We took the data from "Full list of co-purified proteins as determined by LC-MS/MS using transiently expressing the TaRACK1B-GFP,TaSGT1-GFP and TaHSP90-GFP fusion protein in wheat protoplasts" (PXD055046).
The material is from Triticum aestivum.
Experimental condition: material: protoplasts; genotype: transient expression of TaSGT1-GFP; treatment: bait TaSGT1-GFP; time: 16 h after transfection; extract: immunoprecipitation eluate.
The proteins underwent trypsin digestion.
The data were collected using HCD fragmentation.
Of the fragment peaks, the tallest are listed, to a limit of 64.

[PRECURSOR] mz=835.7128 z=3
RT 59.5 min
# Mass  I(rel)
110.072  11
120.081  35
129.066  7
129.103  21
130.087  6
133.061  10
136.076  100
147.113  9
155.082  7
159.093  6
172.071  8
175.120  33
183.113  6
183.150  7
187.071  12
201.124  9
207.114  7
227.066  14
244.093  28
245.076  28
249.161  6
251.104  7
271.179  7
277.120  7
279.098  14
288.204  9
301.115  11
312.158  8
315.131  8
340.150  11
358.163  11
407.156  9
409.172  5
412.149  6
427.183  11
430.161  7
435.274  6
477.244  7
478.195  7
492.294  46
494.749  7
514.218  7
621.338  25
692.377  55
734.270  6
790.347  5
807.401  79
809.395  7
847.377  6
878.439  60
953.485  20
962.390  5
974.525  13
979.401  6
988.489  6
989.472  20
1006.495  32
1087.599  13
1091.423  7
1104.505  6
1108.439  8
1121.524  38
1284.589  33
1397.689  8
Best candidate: EDISSFENGEIYDQADAEGFIR
Match confidence: fairly high
Molecular formula: C108H157N27O42
Calculated mass: 2504.0979 Da
Error: +7.4 ppm
Intensity explained: 81%
Bonds covered: 15 of 21
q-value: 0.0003
Neutral mass: 2504.117 Da
Ion assignments: 120.081 = immonium F, 136.076 = immonium Y, 172.071 = NG internal, 175.120 = y1, 183.113 = IS-H2O internal, 187.071 = GE internal, 201.124 = IS internal, 227.066 = b2-H2O, 244.093 = EN internal, 245.076 = b2, 251.104 = YD-CO internal, 271.179 = y2-NH3, 277.120 = FE internal, 279.098 = YD internal, 288.204 = y2, 301.115 = ENG internal, 315.131 = DQA internal, 340.150 = b3-H2O, 358.163 = b3, 407.156 = YDQ internal, 427.183 = b4-H2O, 430.161 = ENGE internal, 435.274 = y3, 478.195 = SFEN internal, 492.294 = y4, 494.749 = y9-H2O++, 514.218 = b5-H2O, 621.338 = y5, 692.377 = y6, 807.401 = y7, 878.439 = y8, 979.401 = b9, 988.489 = y9-H2O, 989.472 = y9-NH3, 1006.495 = y9, 1091.423 = b10-NH3, 1104.505 = y10-NH3, 1108.439 = b10, 1121.524 = y10, 1284.589 = y11, 1397.689 = y12